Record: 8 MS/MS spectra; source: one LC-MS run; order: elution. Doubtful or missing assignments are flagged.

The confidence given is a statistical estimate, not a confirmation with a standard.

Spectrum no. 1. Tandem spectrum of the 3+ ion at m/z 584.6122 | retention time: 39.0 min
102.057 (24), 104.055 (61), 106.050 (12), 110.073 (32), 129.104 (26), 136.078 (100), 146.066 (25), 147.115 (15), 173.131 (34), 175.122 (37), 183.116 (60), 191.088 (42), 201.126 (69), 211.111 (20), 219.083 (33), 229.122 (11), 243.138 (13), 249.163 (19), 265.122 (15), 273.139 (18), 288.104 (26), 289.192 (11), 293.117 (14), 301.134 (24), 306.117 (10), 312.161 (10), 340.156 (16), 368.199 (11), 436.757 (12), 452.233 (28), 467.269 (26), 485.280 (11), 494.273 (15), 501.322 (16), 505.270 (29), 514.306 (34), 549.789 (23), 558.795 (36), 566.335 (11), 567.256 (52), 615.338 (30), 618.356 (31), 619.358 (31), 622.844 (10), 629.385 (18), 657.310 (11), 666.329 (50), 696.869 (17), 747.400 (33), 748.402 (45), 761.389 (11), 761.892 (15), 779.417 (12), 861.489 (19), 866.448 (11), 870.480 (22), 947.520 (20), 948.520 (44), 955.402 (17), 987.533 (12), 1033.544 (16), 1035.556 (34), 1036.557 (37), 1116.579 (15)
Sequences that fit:
1. LN[+0.9840]HEGNGYSLVDYNR - 50%
2. LNHEGN[+0.9840]GYSLVDYNR - 50%
Positional isomers that this scan does not fully resolve.
What each peak is for the first candidate: imm. E 102.057, imm. H 110.073, imm. Y 136.078, y1 175.122, a2 201.126, b2-H2O 211.111, b2 229.122, y3 452.233, y4 567.256, y5 666.329, y6 779.417, y7 866.448, b9-H2O 955.402

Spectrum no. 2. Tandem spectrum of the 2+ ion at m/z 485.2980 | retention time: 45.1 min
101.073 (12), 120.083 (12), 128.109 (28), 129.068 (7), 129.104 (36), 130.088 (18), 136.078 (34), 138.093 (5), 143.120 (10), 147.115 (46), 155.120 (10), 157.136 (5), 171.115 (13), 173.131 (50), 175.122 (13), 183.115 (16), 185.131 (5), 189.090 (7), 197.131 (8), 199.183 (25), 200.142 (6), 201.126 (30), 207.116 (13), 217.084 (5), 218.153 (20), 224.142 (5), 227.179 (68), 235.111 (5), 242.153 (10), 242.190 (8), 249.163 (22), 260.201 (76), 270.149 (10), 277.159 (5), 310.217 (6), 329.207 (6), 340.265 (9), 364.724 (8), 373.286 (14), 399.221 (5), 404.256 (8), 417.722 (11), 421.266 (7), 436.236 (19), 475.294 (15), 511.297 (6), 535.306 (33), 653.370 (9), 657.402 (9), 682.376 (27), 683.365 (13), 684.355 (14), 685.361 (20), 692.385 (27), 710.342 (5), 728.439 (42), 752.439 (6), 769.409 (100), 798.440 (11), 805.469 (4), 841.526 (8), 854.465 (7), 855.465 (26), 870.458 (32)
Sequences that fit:
1. GALAS[-18.0106]LASVAK - 85%
What each peak is: a2 101.073, b2 129.068, y1-H2O 129.104, y1-NH3 130.088, y1 147.115, y2-H2O 200.142, y2-NH3 201.126, y2 218.153, b3-H2O 224.142, b3 242.153, y7^2 329.207, y8^2 364.724, y4 404.256, y9^2 421.266, y5 475.294, b8 653.370, y7 657.402, y8 728.439, b9 752.439, b10-H2O 805.469, y9 841.526

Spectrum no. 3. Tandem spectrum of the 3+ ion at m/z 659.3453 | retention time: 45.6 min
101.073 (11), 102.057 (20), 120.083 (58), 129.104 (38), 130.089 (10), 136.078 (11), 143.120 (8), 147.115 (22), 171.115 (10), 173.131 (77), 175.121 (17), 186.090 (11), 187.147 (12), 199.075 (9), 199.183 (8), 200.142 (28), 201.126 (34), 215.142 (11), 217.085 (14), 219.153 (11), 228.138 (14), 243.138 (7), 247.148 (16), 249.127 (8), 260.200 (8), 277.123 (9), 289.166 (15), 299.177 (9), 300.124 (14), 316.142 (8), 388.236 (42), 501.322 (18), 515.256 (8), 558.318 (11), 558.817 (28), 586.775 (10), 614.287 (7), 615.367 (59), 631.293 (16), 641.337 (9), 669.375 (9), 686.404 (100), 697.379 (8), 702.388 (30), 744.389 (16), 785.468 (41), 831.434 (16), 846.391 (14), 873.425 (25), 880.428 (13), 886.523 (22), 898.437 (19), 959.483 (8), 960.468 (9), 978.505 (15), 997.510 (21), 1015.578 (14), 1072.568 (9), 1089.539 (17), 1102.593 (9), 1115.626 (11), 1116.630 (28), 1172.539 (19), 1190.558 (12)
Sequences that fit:
1. KMENQLESETVANIVNR isolated at M+1 - 99%
What each peak is: imm. Q 101.073, imm. E 102.057, y1 175.121, y2 289.166, internal ANI 299.177, y3 388.236, y4 501.322, b10-H2O^2 586.775, y5 615.367, b5 631.293, y6-NH3 669.375, y6 686.404, b6 744.389, y7 785.468, b7 873.425, y8 886.523, b8 960.468, y9 1015.578, y10 1102.593, b10-H2O 1172.539, b10 1190.558

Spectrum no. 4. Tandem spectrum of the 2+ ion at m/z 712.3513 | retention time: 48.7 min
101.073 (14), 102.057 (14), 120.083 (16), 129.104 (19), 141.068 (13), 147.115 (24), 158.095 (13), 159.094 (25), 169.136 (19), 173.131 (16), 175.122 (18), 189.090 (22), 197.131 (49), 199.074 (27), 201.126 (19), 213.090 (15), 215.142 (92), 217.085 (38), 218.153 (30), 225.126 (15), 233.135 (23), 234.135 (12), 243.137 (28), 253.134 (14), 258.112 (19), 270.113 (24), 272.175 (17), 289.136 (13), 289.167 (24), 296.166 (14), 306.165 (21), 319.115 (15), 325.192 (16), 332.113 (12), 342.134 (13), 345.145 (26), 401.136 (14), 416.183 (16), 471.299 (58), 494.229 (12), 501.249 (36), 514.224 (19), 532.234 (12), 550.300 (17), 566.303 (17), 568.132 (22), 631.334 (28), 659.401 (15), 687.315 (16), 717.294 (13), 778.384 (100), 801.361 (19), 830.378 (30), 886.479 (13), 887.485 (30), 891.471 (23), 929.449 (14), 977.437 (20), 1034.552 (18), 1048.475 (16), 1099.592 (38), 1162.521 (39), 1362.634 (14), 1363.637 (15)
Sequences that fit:
1. SEDSLIPDYEVR isolated at M+1 - 99%
What each peak is: imm. E 102.057, y1-NH3 158.095, y1 175.122, a2 189.090, b2-H2O 199.074, b2 217.085, b3 332.113, b4-H2O 401.136, b5-H2O 514.224, b5 532.234, y4 566.303, y6 778.384, y7 891.471

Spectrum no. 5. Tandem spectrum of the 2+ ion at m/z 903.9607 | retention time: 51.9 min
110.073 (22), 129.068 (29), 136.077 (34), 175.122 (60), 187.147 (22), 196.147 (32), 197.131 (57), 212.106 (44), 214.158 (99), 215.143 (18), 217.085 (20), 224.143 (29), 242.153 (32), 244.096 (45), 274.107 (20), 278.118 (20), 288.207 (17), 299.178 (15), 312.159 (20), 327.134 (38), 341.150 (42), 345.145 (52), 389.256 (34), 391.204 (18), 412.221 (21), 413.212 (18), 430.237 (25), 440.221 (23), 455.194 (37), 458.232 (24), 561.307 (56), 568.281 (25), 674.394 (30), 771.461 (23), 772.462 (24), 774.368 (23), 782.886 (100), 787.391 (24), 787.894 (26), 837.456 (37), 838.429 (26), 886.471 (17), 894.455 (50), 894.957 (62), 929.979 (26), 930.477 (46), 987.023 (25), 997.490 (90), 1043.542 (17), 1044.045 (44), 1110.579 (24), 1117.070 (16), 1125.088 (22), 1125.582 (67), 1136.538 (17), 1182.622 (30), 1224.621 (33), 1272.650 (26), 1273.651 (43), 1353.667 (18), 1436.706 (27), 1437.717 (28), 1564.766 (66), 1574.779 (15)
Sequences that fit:
1. QLPNENIC[+57.0215]YLGDTLR isolated at M+1 - 99%
What each peak is: imm. Y 136.077, y1 175.122, a2 214.158, b2-H2O 224.143, b2 242.153, internal GDT 274.107, y2 288.207, internal PNE 341.150, y3 389.256, internal PNEN 455.194, y5 561.307, internal PNENI 568.281, y6 674.394, y13-NH3^2 774.368, y13^2 782.886, y7 837.456, precursor-H2O^2 894.455, precursor-H2O^2+i 894.957, y8 997.490, y9 1110.579, y10 1224.621, y11 1353.667, y13 1564.766

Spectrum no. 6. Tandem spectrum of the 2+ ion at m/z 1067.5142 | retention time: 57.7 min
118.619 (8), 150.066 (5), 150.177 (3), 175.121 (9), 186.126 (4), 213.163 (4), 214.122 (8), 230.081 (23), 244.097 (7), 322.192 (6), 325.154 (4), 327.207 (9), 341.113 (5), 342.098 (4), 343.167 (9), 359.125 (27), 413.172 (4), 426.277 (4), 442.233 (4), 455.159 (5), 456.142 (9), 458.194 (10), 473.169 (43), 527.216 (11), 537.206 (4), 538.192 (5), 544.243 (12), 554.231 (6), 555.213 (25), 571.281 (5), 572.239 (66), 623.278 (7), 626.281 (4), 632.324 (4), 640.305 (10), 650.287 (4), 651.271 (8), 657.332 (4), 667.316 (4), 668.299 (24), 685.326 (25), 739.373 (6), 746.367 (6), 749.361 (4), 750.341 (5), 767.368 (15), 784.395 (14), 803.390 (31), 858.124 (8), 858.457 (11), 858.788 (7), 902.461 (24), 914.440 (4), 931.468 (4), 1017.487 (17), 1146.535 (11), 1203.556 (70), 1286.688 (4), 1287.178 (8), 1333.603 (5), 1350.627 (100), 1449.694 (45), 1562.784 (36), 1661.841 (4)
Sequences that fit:
1. NDENVLVFGEDVGNN[-17.0265]GGVFR - 55%
2. NDENVLVFGEDVGN[-17.0265]NGGVFR - 15%
Positional isomers that this scan does not fully resolve.
What each peak is for the first candidate: y1 175.121, internal NV-CO 186.126, internal VL 213.163, internal NV 214.122, b2 230.081, internal EN 244.097, y2 322.192, internal ENV-H2O 325.154, internal NVL 327.207, b3-H2O 341.113, b3-NH3 342.098, internal ENV 343.167, b3 359.125, internal NVLV 426.277, b4-H2O 455.159, b4-NH3 456.142, internal DENV 458.194, b4 473.169, a5 544.243, b5-H2O 554.231, b5-NH3 555.213, b5 572.239, y6 632.324, a6 657.332, b6-H2O 667.316, b6-NH3 668.299, b6 685.326, y7 746.367, b7-NH3 767.368, b7 784.395, y8 803.390, y9 902.461, b8-NH3 914.440, b8 931.468, y10 1017.487, y11 1146.535, y12 1203.556, y13-NH3 1333.603, y13 1350.627, y14 1449.694, y15 1562.784, y16 1661.841

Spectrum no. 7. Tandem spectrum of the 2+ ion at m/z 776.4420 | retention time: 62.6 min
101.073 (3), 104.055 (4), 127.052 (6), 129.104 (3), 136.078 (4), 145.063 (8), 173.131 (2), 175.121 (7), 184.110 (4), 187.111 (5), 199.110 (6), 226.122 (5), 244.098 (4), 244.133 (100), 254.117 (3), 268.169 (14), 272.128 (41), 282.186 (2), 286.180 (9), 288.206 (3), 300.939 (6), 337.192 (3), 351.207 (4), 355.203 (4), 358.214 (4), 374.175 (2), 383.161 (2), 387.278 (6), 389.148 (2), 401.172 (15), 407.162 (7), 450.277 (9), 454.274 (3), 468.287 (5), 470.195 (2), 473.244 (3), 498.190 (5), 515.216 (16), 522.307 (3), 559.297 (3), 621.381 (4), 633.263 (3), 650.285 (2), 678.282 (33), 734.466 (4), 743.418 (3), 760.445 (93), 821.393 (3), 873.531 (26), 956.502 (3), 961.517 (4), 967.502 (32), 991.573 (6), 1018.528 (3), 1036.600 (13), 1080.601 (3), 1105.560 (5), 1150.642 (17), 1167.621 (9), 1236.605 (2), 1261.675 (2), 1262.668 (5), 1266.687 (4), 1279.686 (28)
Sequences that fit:
1. VSVVSIPSFNLFDK - 55%
What each peak is: y1-H2O 129.104, b2 187.111, y2-H2O 244.133, b3-H2O 268.169, b3 286.180, b5-H2O 454.274, internal PSFNL 559.297, y8 967.502, y10 1167.621, y11 1266.687

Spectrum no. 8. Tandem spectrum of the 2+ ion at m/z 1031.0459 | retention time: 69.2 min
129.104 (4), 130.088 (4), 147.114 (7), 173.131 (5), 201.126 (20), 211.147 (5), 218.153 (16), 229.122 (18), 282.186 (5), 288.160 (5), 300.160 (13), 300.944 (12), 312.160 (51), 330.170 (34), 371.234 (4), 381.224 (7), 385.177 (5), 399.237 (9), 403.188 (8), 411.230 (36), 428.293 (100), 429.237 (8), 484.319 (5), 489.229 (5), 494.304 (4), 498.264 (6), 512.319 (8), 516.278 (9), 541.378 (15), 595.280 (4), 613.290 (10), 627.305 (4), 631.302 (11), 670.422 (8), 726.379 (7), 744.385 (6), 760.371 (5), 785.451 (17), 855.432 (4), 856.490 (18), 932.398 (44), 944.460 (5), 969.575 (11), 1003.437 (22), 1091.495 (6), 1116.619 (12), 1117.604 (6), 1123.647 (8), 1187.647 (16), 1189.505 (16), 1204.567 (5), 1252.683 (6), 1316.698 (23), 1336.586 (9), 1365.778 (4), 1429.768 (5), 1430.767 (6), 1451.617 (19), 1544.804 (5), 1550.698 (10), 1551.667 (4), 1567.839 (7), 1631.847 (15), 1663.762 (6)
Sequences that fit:
1. DLTVSDIEAM[+15.9949]LADELPLAK isolated at M+1 - 99%
What each peak is: y1-H2O 129.104, y1-NH3 130.088, y1 147.114, a2 201.126, internal LP 211.147, y2 218.153, b2 229.122, internal PLA 282.186, internal TVS 288.160, internal LAD 300.160, b3-H2O 312.160, b3 330.170, internal TVSD 403.188, b4-H2O 411.230, y4 428.293, b4 429.237, b5-H2O 498.264, b5 516.278, y5 541.378, b6-H2O 613.290, b6 631.302, y6 670.422, b7-H2O 726.379, b7 744.385, y7 785.451, b8-H2O 855.432, y8 856.490, b9 944.460, y9 969.575, b10 1091.495, y10 1116.619, y11-CH4SO 1123.647, y11 1187.647, y12 1316.698, y13-CH4SO 1365.778, y13 1429.768, y13+i 1430.767, y14 1544.804, y15-CH4SO 1567.839, y15 1631.847

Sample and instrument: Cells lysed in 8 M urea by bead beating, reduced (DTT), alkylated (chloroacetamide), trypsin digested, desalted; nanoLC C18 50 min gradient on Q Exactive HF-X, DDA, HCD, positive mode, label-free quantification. Conditions of this sample: material: bacterial cells; medium: meat simulation medium; time: exponential growth phase. The protease used was trypsin. These are HCD spectra acquired on Q Exactive HF-X.